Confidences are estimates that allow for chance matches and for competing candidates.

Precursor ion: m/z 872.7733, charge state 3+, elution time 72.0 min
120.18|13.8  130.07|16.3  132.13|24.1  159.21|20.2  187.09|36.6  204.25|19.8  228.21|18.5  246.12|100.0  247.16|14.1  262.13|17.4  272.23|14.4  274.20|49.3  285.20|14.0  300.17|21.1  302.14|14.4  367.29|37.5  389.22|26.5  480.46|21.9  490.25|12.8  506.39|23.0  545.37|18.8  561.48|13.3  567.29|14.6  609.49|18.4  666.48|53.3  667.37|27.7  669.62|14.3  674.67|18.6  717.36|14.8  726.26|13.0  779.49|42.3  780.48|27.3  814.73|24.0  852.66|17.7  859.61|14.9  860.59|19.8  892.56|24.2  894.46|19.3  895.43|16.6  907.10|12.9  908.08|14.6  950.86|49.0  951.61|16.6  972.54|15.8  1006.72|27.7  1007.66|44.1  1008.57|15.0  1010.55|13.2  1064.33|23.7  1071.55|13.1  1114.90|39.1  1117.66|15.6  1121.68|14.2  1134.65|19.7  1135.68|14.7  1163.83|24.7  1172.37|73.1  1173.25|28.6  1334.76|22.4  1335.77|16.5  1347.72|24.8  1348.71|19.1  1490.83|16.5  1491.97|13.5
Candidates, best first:
1. SWDTNLSGQHGVTVQNLLGELYGK 99%
Modified residues: none | Monoisotopic mass: 2615.2980 Da | Backbone bonds with an ion: 17 of 23 | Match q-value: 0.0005 | Source protein: Phosphorylase b kinase regulatory subunit alpha, liver isoform (PHKA2, P46019) | Protein positions: 790-813 | Species: Homo sapiens | Neutral mass: 2615.298 Da | Termini: one end was not made by the enzyme | Residues whose order the peaks leave open: S1-W2, N5-L6, G8-Q9, G11-V12, T13-V14, G23-K24
Matched peaks: 204.25 = y2, 367.29 = y3, 480.46 = y4, 609.49 = y5, 666.48 = y6, 779.49 = y7, 892.56 = y8, 1006.72 = y9, 1134.65 = y10, 1334.76 = y12, 1490.83 = y14, 814.73 = y15^2, 907.10 = y17^2, 950.86 = y18^2, 1064.33 = y20^2, 1114.90 = y21^2, 1172.37 = y22^2, 274.20 = b2, 389.22 = b3, 490.25 = b4, 717.36 = b6, 1117.66 = y10-NH3, 972.54 = b9-NH3, 246.12 = a2, 159.21 = imm(W), 667.37 = y6 iso1, 780.48 = y7 iso1, 1135.68 = y10 iso1, 1335.77 = y12 iso1, 1491.97 = y14 iso1

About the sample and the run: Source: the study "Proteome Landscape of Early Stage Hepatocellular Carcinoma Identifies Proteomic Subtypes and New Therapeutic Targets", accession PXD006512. The sample derives from Homo sapiens. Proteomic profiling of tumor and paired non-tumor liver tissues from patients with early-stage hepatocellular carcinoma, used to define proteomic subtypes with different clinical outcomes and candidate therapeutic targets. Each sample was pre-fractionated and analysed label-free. Protein cleavage by trypsin. MS instrument: Orbitrap Fusion | fragmentation: HCD. MS2 resolution: low (0.5 m/z tolerance).